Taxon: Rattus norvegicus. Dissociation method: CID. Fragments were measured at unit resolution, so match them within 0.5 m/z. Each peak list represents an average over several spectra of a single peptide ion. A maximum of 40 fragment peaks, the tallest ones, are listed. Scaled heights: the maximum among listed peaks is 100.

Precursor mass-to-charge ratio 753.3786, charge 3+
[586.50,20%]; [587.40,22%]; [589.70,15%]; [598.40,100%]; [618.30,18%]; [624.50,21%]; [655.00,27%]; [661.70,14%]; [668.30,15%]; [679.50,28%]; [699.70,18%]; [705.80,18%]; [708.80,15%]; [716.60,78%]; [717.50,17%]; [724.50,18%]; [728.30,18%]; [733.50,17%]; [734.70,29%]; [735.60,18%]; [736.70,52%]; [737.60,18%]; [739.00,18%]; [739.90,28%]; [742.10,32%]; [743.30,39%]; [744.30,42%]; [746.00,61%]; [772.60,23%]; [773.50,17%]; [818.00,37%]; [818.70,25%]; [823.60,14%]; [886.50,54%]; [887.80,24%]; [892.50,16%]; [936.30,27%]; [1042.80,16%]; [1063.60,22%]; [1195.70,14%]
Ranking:
- SGNEVHYHVTAGPHWGQLLR, probability 99%
Molecular formula: C101H148N32O28 | Calculated monoisotopic mass: 2257.1141 Da | Intensity explained: 43% | Residues whose order the peaks leave open: S1-G2, N3-E4, V9-A11, G12-H14, G16-L19
Marked peaks: y5 (586.50); y6 (772.60); y9 (1063.60); y12²⁺ (668.30); y13²⁺ (736.70); y14²⁺ (818.00); y15²⁺ (886.50); y16²⁺ (936.30); y18³⁺ (705.80); b11 (1195.70); b11²⁺ (598.40); b14²⁺ (744.30); b19²⁺ (1042.80); y7-NH3 (892.50); b6 or y16³⁺ (624.50)